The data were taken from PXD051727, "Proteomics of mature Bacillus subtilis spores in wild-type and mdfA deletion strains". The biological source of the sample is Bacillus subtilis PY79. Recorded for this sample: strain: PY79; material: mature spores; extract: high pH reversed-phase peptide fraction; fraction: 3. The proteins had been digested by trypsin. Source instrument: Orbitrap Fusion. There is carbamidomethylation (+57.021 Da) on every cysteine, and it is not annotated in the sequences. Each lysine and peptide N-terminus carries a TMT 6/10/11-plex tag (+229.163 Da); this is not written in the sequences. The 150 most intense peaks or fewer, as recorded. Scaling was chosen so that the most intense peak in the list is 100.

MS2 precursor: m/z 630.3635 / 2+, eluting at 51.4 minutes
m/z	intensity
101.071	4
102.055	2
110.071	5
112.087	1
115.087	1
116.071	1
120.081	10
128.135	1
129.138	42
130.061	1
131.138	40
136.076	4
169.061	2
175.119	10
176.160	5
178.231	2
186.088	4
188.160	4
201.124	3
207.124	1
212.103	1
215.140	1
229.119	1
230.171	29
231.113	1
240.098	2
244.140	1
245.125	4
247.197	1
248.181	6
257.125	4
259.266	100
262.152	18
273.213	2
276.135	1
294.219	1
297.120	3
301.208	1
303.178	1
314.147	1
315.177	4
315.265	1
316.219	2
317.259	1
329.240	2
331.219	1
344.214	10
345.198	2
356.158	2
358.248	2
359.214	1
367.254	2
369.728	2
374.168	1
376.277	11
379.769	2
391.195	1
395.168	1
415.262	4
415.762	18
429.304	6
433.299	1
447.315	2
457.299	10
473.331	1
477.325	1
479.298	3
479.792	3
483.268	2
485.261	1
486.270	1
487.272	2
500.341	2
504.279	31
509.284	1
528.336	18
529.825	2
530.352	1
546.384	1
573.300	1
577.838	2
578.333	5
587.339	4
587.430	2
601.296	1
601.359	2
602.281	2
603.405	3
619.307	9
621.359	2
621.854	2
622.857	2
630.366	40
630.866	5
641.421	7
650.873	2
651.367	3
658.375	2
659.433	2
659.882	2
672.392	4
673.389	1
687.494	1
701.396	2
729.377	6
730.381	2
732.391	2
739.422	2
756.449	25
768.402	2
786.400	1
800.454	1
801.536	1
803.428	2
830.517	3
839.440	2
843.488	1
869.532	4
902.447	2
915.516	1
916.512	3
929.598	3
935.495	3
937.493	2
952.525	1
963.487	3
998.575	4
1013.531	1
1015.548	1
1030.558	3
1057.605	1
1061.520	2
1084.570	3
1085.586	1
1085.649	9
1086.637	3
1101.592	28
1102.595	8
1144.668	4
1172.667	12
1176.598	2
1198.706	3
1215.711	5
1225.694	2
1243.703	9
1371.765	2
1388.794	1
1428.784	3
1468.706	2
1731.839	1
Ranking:
#1 NLALN[Deamidated]IESR [high]
Elemental formula: C51[13C]4H95N14[15N]O18
Precursor mass error: +3.2 ppm
Backbone bonds with an ion: 8 of 8
Protein match: 6-phosphogluconate dehydrogenase, NADP(+)-dependent, decarboxylating (gndA, P80859)
Position in protein: 17-25
Species: Bacillus subtilis
Assigned peaks: 175.119 is y1+ +R; 262.152 is y2+ +S; 391.195 is y3+ +E; 504.279 is y4+ +I; 619.307 is y5+ +N[Deamidated]; 732.391 is y6+ +L; 803.428 is y7+ +A; 916.512 is y8+ +L; 344.214 is b1+ +N; 457.299 is b2+ +L; 528.336 is b3+ +A; 641.421 is b4+ +L; 756.449 is b5+ +N[Deamidated]; 869.532 is b6+ +I; 998.575 is b7+ +E; 244.140 is y2-H2O+; 245.125 is y2-NH3+; 374.168 is y3-NH3+; 486.270 is y4-H2O+; 601.296 is y5-H2O+; 602.281 is y5-NH3+; 786.400 is y7-NH3+; 739.422 is b5-NH3+; 316.219 is a1+; 429.304 is a2+; 500.341 is a3+; 621.359 is precursor-H2O++; 621.854 is precursor-NH3++; 630.366 is precursor++; 102.055 is immonium E; 112.087 is immonium R-NH3; 230.171 is intact tag; 128.135 is tag reporter; 129.138 is tag reporter; 131.138 is tag reporter; 630.866 is precursor++ M+1